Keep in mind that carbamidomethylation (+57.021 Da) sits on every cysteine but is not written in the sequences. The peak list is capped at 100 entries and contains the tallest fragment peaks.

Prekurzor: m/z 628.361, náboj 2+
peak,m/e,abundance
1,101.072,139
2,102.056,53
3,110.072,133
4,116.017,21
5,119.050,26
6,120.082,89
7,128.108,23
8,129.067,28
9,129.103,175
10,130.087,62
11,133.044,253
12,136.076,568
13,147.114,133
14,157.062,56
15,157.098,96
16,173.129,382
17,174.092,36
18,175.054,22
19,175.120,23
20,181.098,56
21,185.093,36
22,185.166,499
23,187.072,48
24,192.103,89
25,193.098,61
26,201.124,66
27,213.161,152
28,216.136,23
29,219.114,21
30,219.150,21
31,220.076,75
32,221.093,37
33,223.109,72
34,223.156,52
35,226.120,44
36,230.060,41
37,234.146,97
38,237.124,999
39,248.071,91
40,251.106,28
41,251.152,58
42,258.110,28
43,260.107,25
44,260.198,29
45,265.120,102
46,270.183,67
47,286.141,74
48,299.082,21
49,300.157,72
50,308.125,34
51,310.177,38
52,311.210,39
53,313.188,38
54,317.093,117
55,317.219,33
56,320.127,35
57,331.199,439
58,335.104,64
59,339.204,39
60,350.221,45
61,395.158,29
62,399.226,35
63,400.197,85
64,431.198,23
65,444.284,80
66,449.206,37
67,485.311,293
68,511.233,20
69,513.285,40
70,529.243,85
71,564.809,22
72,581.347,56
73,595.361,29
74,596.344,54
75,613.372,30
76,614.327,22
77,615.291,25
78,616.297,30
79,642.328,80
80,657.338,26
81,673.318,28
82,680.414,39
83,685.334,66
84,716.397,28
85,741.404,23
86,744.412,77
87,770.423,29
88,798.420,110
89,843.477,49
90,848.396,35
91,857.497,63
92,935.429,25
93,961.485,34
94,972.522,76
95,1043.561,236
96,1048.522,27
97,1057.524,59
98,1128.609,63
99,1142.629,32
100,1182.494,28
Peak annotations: 147.114 (y1+), 260.198 (y2+), 317.219 (y3+), 485.311 (y5+), 613.372 (y6+), 744.412 (y7+), 857.497 (y8+), 1043.561 (y10+), 1142.629 (y11+), 213.161 (b2+), 270.183 (b3+), 399.226 (b4+), 129.103 (y1-H2O+), 130.087 (y1-NH3+), 596.344 (y6-NH3+), 185.166 (a2+), 226.120 (internal PAG), 286.141 (internal VGE), 300.157 (internal GEL), 339.204 (internal PAGI), 431.198 (internal GELM), 101.072 (immonium Q), 102.056 (immonium E)
First choice: IVGELMQPAGIK, probability 99%
Modified residues: none
Share of listed intensity explained: 28%
Bond coverage: 10 of 11
Precursor neutral mass: 1254.707 Da
Order taken from the database: P8-A9

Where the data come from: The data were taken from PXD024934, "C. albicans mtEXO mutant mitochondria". The sample is from Candida albicans. The proteins had been digested by trypsin. Spectra were recorded on LTQ Orbitrap Elite using HCD fragmentation.